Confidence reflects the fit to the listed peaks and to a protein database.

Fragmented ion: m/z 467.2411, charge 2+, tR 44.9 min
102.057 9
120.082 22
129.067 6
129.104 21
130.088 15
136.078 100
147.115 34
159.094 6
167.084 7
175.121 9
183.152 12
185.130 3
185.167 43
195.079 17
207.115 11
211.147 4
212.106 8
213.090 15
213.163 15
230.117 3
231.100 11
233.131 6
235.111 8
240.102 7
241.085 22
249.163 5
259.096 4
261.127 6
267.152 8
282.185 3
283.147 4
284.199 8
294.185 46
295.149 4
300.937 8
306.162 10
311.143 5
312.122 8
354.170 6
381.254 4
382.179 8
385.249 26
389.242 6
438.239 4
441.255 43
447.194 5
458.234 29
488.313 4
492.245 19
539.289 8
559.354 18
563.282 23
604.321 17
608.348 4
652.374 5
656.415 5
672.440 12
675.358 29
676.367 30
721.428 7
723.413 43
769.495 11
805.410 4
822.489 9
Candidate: QELAWMR
Match confidence: 99%
Close rivals: none in contention
Theoretical neutral mass: 932.4538 Da
Matched intensity: 19%
Bonds covered: 6 of 6
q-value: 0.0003
Fragment ions: immonium E at 102.057, immonium W at 159.094, y1+ at 175.121, a2+ at 230.117, b2-H2O+ at 240.102, b2-NH3+ at 241.085, y2+ at 306.162, b3-NH3+ at 354.170, parent-H2O++ at 458.234, y3+ at 492.245, y4+ at 563.282, y5+ at 676.367, y6+ at 805.410

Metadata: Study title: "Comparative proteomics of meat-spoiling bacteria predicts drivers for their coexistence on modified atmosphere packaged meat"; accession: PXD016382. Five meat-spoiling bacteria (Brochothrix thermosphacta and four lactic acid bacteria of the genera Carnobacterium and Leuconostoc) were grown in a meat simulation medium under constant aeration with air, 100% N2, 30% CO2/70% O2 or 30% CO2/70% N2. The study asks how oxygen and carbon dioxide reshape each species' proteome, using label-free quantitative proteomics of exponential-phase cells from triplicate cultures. Conditions of this sample: material: bacterial cells; medium: meat simulation medium; time: exponential growth phase. Digestion protease: trypsin. Instrument used: Q Exactive HF-X. Fragmentation used: HCD.